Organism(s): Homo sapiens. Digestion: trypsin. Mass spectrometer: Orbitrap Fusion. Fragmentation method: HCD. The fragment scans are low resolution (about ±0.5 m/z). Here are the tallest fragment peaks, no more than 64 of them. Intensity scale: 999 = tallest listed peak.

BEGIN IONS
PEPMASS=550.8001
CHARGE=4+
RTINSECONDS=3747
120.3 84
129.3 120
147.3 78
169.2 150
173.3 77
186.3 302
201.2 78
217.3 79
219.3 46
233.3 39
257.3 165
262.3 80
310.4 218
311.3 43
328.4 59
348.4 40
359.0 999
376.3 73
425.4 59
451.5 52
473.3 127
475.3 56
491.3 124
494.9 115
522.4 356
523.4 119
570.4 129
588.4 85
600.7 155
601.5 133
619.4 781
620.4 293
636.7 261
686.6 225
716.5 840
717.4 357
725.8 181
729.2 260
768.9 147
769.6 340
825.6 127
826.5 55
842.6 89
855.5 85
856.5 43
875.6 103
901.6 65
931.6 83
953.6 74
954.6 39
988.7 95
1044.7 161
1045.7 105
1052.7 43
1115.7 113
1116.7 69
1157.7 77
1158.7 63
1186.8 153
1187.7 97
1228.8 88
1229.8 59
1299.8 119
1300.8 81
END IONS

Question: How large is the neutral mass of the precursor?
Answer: A neutral mass of 2199.171 Da follows from (m/z − 1.00728) × 4.

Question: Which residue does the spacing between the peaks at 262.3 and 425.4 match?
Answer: Observed 163.1, residue mass 163.1, matched to tyrosine (Y).

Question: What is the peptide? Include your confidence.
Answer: GQAALDRLKVFDGIPPPYDK (99%)

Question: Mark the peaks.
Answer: y6(2+) (359.0), y6 (716.5), y5 (619.4), y6 isotope (717.4), y4 (522.4), b2 (186.3), y5 isotope (620.4), b13(2+) (686.6), y5(2+) or b4-H2O (310.4), b3 (257.3), b11(2+) (600.7), b8 (825.6), y1-H2O or b3(2+) (129.3), y4 isotope (523.4), imm(F) (120.3), y2 (262.3), y1 (147.3), b9 (953.6), y3 (425.4), b4 (328.4), b8 isotope (826.5), b10 (1052.7), b9 isotope (954.6)

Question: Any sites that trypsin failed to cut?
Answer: It contains 2, located after R7 and K9.